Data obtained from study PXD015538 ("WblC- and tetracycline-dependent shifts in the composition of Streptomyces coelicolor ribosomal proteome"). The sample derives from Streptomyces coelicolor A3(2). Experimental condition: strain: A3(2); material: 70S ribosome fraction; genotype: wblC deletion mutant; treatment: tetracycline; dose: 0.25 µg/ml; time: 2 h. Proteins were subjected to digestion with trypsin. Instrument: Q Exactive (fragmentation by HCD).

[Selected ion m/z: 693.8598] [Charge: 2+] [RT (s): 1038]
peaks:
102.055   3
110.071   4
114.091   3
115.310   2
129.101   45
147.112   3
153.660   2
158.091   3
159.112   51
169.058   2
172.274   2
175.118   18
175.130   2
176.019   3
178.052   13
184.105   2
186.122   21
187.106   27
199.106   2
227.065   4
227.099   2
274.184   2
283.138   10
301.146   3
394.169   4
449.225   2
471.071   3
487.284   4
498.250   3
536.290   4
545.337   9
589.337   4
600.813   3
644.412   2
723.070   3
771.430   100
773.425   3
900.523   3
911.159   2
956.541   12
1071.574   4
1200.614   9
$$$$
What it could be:
  SVEDGKPETGIVR: confident
Modified residues: none; Elemental formula: C58H99N17O22; Calculated monoisotopic mass: 1385.7151 Da; Error: -7.2 ppm; Explained intensity: 68%; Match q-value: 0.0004; From protein: Lipoprotein (SCO4885, Q9AK41); Organism: Streptomyces coelicolor
Peaks accounted for:
- 175.118: y1 +R
- 274.184: y2 +V
- 545.337: y5 +TGI
- 771.430: y7 +PE
- 956.541: y9 +GK
- 1071.574: y10 +D
- 536.290: y10++
- 1200.614: y11 +E
- 600.813: y11++
- 187.106: b2 +SV
- 158.091: y1-NH3
- 159.112: a2
- 186.122: int. GK
- 199.106: int. PE-CO
- 227.099: int. PE
- 301.146: int. DGK
- 498.250: int. PETGI
- 102.055: imm(E)